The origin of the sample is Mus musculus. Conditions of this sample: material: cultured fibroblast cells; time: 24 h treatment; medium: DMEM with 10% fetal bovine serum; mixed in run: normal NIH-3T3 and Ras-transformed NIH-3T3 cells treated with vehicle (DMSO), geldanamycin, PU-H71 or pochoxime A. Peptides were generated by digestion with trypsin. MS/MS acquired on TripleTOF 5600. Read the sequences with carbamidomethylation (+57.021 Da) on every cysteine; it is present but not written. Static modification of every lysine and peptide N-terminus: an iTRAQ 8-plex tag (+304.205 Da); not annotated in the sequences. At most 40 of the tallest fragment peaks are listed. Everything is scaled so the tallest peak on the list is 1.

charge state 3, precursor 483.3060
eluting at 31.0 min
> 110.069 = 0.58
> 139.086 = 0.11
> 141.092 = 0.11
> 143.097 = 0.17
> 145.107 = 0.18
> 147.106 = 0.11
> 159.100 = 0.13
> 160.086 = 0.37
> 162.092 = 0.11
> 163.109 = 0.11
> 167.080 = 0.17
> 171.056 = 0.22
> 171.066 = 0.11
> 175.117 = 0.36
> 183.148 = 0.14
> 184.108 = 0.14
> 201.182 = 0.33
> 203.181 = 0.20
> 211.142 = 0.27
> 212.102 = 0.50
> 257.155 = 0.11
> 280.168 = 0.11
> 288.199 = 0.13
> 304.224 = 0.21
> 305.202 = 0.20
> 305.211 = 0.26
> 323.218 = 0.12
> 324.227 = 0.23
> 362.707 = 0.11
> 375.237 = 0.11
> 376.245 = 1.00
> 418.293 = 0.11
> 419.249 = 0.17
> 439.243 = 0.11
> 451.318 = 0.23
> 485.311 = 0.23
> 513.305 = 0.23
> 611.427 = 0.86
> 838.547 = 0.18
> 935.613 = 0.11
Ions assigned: 175.117 -> y(1) | 288.199 -> y(2) | 611.427 -> y(5) | 838.547 -> y(7) | 935.613 -> y(8) | 376.245 -> b(1) | 513.305 -> b(2) | 257.155 -> b(2)++ | 362.707 -> b(4)++ | 419.249 -> b(5)++ | 485.311 -> a(2) | 183.148 -> internal LP-CO | 184.108 -> internal PN-CO | 211.142 -> internal LP | 212.102 -> internal PN | 324.227 -> internal LPI | 110.069 -> imm H | 305.211 -> tag ion
What it could be:
1) AHPNLPILIR - 99%
Theoretical neutral mass: 1446.8978 Da
Precursor error: -1.1 ppm
Bonds covered: 7 of 9
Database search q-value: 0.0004
Residues whose order the peaks leave open: P6-L8